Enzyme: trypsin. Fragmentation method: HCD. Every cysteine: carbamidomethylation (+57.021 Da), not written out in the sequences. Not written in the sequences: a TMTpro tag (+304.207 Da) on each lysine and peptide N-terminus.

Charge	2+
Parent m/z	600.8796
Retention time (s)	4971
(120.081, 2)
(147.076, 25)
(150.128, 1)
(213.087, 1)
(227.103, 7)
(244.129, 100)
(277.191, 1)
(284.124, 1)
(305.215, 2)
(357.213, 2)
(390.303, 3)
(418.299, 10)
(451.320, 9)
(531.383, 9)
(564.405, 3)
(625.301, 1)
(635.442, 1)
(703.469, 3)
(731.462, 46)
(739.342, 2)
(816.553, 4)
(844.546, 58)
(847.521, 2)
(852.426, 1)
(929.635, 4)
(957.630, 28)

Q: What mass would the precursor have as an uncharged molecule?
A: Subtract 1.00728 from the m/z and multiply the result by 2: 1199.745 Da.

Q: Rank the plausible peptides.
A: ILAELLPQ
Conf.: high, 99%

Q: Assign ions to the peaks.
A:
147.076,y1
244.129,y2
357.213,y3
418.299,b1
531.383,b2
731.462,b4
844.546,b5
957.630,b6
227.103,y2-NH3
390.303,a1
703.469,a4
816.553,a5
929.635,a6
305.215,tag ion

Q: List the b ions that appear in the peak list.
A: b1, b2, b4, b5 and b6.

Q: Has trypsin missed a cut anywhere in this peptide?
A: No missed cleavages.

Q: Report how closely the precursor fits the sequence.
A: Computed m/z 600.8798, giving -0.3 ppm error.

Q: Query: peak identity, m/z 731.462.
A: Peak at m/z 731.462, assigned b4: the first 4 residues (ILAE), charge 1+.